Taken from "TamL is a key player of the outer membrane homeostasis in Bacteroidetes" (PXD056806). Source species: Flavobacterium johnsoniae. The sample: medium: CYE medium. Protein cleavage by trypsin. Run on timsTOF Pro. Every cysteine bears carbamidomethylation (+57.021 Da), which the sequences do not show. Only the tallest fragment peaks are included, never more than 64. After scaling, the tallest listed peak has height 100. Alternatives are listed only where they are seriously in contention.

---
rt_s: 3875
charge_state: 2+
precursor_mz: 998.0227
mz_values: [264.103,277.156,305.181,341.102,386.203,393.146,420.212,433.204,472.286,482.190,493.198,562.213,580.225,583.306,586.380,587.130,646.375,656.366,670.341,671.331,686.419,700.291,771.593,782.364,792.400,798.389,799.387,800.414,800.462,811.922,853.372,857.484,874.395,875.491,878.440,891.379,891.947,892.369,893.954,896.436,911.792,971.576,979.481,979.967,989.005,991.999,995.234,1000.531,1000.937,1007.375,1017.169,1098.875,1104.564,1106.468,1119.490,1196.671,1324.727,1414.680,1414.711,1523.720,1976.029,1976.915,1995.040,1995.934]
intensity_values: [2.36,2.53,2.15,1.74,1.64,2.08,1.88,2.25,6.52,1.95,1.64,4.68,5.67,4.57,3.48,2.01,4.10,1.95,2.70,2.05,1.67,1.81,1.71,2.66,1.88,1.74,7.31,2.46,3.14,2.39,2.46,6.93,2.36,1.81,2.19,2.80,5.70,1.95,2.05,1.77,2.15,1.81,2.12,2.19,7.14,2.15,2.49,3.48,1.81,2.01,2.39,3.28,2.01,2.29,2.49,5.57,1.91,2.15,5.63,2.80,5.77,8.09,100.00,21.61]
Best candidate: LVSGPESQ(+0.98)PEIGNTLPLSR, 75%; something else, 25%
Observed mass: 1994.031 Da
Interpreted peaks: {"y4": 472.29, "b6": 583.31, "b7": 670.34, "y6": 686.42, "b8-NH3": 782.36, "b8": 799.39, "y7": 800.46, "y8": 857.48, "y17 2+": 891.95, "b9": 896.44, "y11": 1196.67, "precursor": 1995.04}